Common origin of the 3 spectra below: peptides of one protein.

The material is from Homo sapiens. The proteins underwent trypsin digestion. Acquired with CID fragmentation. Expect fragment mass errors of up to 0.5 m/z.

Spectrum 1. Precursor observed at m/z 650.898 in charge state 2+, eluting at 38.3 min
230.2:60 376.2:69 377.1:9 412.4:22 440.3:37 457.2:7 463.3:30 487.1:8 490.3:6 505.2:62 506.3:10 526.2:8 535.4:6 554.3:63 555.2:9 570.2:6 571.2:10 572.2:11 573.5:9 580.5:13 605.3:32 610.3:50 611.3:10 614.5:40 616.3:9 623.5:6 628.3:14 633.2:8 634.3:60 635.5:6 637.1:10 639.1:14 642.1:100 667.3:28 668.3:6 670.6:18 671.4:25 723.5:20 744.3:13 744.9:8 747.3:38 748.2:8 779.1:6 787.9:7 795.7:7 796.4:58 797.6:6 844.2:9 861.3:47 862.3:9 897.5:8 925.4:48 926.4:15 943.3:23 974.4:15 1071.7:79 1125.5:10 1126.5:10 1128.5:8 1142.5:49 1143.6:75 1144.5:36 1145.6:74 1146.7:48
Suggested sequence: [TMT6plex]-PLNLEEK[TMT6plex] - 0.99
Assigned peaks: 376.2 y(1), 377.1 y(1) isotope, 440.3 b(2), 505.2 y(2), 506.3 y(2) isotope, 526.2 a(3), 554.3 b(3), 555.2 b(3) isotope, 616.3 y(3)-H2O, 634.3 y(3), 635.5 y(3) isotope, 642.1 p-H2O++, 667.3 b(4), 668.3 b(4) isotope, 747.3 y(4), 748.2 y(4) isotope, 796.4 b(5), 861.3 y(5), 862.3 y(5) isotope, 897.5 a(6), 925.4 b(6), 926.4 b(6) isotope, 974.4 y(6)

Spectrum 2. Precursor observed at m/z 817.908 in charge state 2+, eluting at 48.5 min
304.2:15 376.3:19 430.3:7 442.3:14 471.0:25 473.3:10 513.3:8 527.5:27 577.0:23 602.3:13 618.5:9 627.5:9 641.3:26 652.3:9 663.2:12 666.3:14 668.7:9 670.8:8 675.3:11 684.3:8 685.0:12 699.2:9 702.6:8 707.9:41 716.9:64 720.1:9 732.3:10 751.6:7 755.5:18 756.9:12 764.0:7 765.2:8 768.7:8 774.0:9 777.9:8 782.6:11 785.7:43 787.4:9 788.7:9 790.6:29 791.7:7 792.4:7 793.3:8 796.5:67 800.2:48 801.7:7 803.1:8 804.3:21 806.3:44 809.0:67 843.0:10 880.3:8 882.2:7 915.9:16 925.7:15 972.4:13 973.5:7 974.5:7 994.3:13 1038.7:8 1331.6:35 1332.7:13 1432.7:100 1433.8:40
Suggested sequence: [TMT6plex]-LQGINC[Carbamidomethyl]GPDFTPS - 0.99
Assigned peaks: 304.2 y(3), 641.3 b(4), 663.2 y(6), 720.1 y(7), 755.5 b(5), 809.0 p-H2O++, 880.3 y(8), 972.4 b(7), 973.5 b(7) isotope, 994.3 y(9), 1331.6 b(10), 1332.7 b(10) isotope, 1432.7 b(11), 1433.8 b(11) isotope

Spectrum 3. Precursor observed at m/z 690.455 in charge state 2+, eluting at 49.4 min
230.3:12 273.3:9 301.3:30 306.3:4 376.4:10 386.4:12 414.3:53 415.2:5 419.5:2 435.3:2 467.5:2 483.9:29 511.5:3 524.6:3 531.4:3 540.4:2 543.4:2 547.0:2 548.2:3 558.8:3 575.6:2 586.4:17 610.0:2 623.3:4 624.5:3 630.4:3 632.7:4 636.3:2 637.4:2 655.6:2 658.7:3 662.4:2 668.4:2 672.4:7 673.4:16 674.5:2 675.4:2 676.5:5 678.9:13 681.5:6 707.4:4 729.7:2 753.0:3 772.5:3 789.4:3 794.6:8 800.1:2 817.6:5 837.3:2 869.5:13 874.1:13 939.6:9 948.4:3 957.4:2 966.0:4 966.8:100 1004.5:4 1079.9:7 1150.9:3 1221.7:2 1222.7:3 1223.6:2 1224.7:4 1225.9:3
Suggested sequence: [TMT6plex]-ALPPVSPLK[TMT6plex] - 0.99
Assigned peaks: 273.3 a(1), 301.3 b(1), 376.4 y(1), 386.4 a(2), 414.3 b(2), 415.2 b(2) isotope, 435.3 y(6)++, 483.9 y(7)++, 511.5 b(3), 586.4 y(3), 673.4 y(4), 674.5 y(4) isotope, 681.5 p-H2O++, 707.4 b(5), 772.5 y(5), 794.6 b(6), 869.5 y(6), 966.8 y(7), 1079.9 y(8)

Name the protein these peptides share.
Eukaryotic translation initiation factor 4 gamma 1 (EIF4G1, Q04637).